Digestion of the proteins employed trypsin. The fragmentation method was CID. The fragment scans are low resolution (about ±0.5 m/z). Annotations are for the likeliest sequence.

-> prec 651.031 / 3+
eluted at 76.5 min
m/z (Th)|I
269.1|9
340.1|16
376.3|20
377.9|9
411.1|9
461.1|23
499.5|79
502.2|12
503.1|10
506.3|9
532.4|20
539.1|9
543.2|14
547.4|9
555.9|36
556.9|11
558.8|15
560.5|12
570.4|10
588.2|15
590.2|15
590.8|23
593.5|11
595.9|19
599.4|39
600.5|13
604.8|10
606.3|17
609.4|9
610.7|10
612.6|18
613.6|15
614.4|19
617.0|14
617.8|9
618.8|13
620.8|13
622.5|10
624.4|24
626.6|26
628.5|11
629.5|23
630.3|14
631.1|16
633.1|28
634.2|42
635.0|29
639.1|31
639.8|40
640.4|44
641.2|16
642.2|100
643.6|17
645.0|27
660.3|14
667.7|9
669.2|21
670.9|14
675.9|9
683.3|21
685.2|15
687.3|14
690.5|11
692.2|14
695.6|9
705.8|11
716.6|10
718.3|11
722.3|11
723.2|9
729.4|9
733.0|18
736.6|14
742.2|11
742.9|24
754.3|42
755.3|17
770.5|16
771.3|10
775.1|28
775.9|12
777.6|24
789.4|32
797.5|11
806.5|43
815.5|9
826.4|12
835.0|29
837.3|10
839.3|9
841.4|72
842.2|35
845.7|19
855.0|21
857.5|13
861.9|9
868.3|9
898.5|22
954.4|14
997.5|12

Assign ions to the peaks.
y2 +LH = 269.1, y3 +A = 340.1, y4 +A = 411.1, y7 +VDE = 754.3, y8 +S = 841.4, y9 +L = 954.4, b4 = 570.4, b5 +L = 683.3, b8 +ANE = 997.5, b8²⁺ = 499.5, b9²⁺ +L = 555.9, b14²⁺ = 806.5, b16²⁺ +AL = 898.5, b11-H2O²⁺ = 639.8, y11²⁺ or b10²⁺ = 599.4, y7 iso1 = 755.3, y8 iso1 = 842.2

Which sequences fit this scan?
(+229.16)-IGGILANELSVDEAALH
Certainty: 99%

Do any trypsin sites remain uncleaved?
None present.

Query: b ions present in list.
b4, b5, b8, b9, b14 and b16.